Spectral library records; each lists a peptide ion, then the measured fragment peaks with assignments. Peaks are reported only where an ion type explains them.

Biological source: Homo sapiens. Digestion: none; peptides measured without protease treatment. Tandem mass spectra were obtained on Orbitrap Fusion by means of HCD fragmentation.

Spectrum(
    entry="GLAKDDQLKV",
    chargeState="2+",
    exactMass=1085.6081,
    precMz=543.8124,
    masses=np.array([84.04,84.08,86.10,101.07,101.11,118.09,143.12,171.11,200.14,229.16,231.06,242.15,242.19,244.09,246.18,315.17,359.12,359.27,370.25,423.24,430.20,458.76,472.21,485.28,534.81,535.31,582.29,583.28,600.30,602.35,717.38,728.36,813.45,823.44,824.43,841.45,845.48,916.52]),
    heights=np.array([15,100,73,14,4,5,75,36,18,9,7,9,9,5,40,6,20,5,4,5,5,15,10,18,5,8,5,6,27,5,17,25,11,7,12,45,18,23]),
    ann=["Q-17 immonium","K-17 immonium","L/I immonium","Q immonium","K immonium","y1","a2","b2","internal AK","y2-17","internal DD","b3","internal LK","internal DQ","y2","internal AKD","internal DDQ","y3","b4","y7^2","internal AKDD","y8^2","internal DDQL","b5","precursor-18^2","precursor-17^2","b6-18","b6-17","b6","y5","y6","b7","a8","b8-18","b8-17","b8","y7","y8"]
)
Probability correct: 99%

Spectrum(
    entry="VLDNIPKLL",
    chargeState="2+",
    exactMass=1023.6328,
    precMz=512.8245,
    masses=np.array([84.08,86.10,87.06,132.10,185.17,213.16,245.19,300.19,328.19,339.24,343.16,447.28,452.32,583.42,697.46,780.46,812.49,893.55]),
    heights=np.array([12,100,7,24,35,19,5,8,4,5,6,6,4,11,4,13,23,19]),
    ann=["K-17 immonium","L/I immonium","N immonium","y1","a2","b2","y2","a3","b3","internal IPK","internal LDN","b8^2","y4-18","y5","y6","b7","y7","b8"]
)
Probability correct: 99%

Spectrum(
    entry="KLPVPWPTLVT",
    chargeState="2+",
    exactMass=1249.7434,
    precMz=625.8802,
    masses=np.array([120.07,169.13,197.13,219.13,242.19,256.14,284.14,294.18,312.19,411.26,421.28,438.31,480.26,507.81,516.82,530.32,566.35,595.33,616.87,694.39,721.44,813.45,901.53,919.54,1009.57,1032.62,1131.69]),
    heights=np.array([19,13,13,19,10,19,39,12,12,12,8,44,11,8,21,15,100,8,17,12,28,37,25,21,9,73,22]),
    ann=["y1","internal PV-28","internal PV","y2","b2","internal PW-28","internal PW","internal PVP","internal PTL","internal PTLV","b4-17","b4","internal PVPW","b9-18^2","b9^2","y5","b10^2","internal PWPTL","precursor-18^2","internal PWPTLV","b6","y7","b8-18","b8","y9","b9","b10"]
)
Probability correct: 99%

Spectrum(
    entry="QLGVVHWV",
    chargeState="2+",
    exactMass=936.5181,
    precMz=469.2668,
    masses=np.array([84.04,86.10,101.07,110.07,129.10,157.10,159.09,209.14,214.16,224.14,225.12,237.13,242.15,281.16,296.15,304.17,308.68,324.15,348.70,380.23,381.21,393.22,401.72,410.73,423.21,441.22,460.26,479.30,540.29,616.36,639.36,696.38]),
    heights=np.array([15,31,7,49,36,3,33,4,18,7,11,24,7,6,6,9,5,10,4,12,12,11,5,4,10,19,100,12,42,12,3,30]),
    ann=["Q-17 immonium","L/I immonium","a1","H immonium","internal GV-28","internal GV","W immonium","internal VH-28","a2","b2-18","b2-17","internal VH","b2","b3-18","internal HW-28","y2","b6-18^2","internal HW","y6^2","b4-18","b4-17","internal GVVH","b7-18^2","b7^2","y3-18","y3","precursor-18^2","b5-18","y4","b6-18","y5","y6"]
)
Probability correct: 99%